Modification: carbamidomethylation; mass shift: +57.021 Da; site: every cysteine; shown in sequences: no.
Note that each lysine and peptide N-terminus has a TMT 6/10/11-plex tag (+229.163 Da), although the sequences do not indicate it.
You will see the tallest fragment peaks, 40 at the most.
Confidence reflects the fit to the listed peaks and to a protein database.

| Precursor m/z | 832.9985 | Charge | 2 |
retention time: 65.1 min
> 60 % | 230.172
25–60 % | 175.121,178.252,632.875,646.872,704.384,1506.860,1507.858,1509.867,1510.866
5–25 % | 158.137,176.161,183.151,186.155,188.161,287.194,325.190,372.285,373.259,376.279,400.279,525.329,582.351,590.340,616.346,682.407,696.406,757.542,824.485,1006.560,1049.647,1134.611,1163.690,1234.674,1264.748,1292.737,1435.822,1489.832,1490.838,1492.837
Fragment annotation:
- 175.121: y1
- 373.259: y3
- 616.346: y5
- 287.194: b1
- 400.279: b2
- 757.542: b3
- 1049.647: b5
- 525.329: b5²⁺
- 1163.690: b6
- 582.351: b6²⁺
- 1292.737: b7
- 646.872: b7²⁺
- 696.406: b8²⁺
- 372.285: a2
- 1264.748: a7
- 824.485: parent-NH3²⁺
- 230.172: cleaved tag
Candidate: GIKYENEVVR, high
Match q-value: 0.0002
Species: Desulfitobacterium hafniense

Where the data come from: The biological material was derived from Desulfitobacterium hafniense DCB-2. Experimental condition: strain: DCB-2; material: cells; extract: OFF-Gel peptide fraction; fraction: 07. The enzyme used for digestion was trypsin. Fragmentation by HCD; spectra measured on Orbitrap Fusion Lumos.